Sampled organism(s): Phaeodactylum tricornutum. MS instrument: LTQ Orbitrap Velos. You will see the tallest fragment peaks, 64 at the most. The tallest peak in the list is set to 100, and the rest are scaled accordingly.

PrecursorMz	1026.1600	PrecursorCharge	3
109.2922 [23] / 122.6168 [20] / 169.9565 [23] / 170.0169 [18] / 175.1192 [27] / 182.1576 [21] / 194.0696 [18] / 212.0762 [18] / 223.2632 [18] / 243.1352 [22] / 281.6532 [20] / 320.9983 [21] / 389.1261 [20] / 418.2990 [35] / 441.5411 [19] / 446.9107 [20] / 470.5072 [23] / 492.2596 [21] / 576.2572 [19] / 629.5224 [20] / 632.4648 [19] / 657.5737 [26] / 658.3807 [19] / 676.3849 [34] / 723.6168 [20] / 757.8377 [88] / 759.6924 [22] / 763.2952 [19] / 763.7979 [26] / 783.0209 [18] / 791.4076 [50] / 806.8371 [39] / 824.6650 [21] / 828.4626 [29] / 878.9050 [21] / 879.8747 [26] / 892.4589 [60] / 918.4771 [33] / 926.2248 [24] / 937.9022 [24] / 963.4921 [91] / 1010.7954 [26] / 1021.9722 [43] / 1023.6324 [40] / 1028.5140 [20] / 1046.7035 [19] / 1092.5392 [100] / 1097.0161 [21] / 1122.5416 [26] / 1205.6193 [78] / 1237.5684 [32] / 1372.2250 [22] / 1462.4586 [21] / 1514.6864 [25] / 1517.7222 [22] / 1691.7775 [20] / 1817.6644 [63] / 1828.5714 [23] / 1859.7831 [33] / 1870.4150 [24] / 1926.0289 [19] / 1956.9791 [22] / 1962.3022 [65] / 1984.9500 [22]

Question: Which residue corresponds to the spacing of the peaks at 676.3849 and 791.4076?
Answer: The gap is 115.0227, which matches aspartate (D), residue mass 115.0269.

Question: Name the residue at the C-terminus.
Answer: Arginine, written R.

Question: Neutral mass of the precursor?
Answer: First m/z − 1.00728, then × 3: 3075.458 Da.

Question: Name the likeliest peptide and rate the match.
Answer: [+304.2054]-IENQEGM[+15.9949]DNYDEILEATDAIM[+15.9949]VAR
Confidence: 99%

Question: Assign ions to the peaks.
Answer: 175.1192 (y1), 492.2596 (y4), 676.3849 (y6), 791.4076 (y7), 892.4589 (y8), 963.4921 (y9), 1092.5392 (y10), 1205.6193 (y11), 418.2990 (b1), 918.4771 (b5), 1122.5416 (b7), 1237.5684 (b8), 1514.6864 (b10), 828.4626 (y8-CH4SO)

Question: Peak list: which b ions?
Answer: b1, b5, b7, b8 and b10.

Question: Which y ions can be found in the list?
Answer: y1, y4, y6, y7, y8, y9, y10 and y11.

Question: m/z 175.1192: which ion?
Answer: Identity of m/z 175.1192: y1 - the last residue (R), charge 1+.